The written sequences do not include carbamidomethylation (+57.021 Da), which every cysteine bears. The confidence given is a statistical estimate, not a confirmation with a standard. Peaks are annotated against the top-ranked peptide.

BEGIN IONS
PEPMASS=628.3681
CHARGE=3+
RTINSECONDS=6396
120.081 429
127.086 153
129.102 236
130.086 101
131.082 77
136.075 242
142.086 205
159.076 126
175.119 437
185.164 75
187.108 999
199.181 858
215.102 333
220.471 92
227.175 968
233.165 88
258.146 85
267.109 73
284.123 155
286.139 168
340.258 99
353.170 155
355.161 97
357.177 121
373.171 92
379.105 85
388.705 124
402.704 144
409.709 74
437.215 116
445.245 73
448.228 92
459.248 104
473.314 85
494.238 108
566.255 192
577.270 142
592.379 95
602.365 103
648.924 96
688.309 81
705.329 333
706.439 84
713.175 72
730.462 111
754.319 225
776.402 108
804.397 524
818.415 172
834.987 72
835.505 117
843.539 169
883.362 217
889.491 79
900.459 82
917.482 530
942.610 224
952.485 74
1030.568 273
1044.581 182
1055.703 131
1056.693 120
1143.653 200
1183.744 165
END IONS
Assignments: y1 +R = 175.119; y4 +AVK = 473.314; y5 +E = 602.365; y6 +K = 730.462; y7 +I = 843.539; y8 +V = 942.610; y9 +I = 1055.703; y11 +GA = 1183.744; y11++ = 592.379; y12++ +L = 648.924; y13++ +D = 706.439; b2 +DV = 215.102; b4 +SA = 373.171; b3-H2O = 284.123; b4-H2O = 355.161; a2 = 187.108; internal VSA = 258.146; internal AVD = 286.139; internal DLGA = 357.177
Proposed peptides:
- DVSAVDLGAIVIKEAVKR: 99%
Modifications: none; Share of listed intensity explained: 30%; Backbone bonds with an ion: 12 of 17

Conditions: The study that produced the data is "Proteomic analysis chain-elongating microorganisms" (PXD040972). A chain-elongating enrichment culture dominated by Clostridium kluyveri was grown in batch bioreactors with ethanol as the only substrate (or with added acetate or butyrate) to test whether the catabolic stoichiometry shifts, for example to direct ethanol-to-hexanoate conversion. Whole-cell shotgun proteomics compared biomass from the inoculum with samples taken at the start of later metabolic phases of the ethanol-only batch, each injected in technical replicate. Experimental condition: organism: Clostridium kluyveri-dominated enrichment culture; material: cell pellet; medium: mineral medium. Proteins were cut into peptides with trypsin. Setup: Q Exactive, HCD.